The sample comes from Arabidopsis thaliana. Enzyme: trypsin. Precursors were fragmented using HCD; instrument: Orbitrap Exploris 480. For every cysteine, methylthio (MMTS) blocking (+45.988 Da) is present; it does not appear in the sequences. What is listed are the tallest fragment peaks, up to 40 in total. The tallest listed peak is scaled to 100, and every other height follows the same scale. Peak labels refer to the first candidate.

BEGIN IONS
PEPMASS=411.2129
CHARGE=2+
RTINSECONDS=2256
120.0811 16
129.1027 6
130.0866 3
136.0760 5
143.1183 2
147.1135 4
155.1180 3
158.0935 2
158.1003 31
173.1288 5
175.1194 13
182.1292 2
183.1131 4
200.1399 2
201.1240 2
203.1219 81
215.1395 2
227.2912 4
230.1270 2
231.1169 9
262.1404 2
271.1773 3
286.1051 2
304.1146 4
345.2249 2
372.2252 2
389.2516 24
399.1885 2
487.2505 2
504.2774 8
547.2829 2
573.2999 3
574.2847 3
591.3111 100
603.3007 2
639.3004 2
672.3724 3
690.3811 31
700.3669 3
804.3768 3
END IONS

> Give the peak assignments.
- y1 +R, 175.1194
- y3 +TL, 389.2516
- y4 +D, 504.2774
- y5 +S, 591.3111
- y6 +V, 690.3811
- b2 +MV, 231.1169
- y1-17, 158.0935
- y2-17, 271.1773
- y3-17, 372.2252
- y4-17, 487.2505
- y5-18, 573.2999
- y5-17, 574.2847
- y6-18, 672.3724
- a2, 203.1219
- internal TL, 215.1395
- internal SDT-18, 286.1051
- internal SDT, 304.1146

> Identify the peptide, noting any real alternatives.
MVSDTLR
P(correct): 0.99
Other contenders: none

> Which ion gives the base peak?
m/z 591.3111 is y5: the last 5 residues (SDTLR), charge 1+.

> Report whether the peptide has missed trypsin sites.
No, none.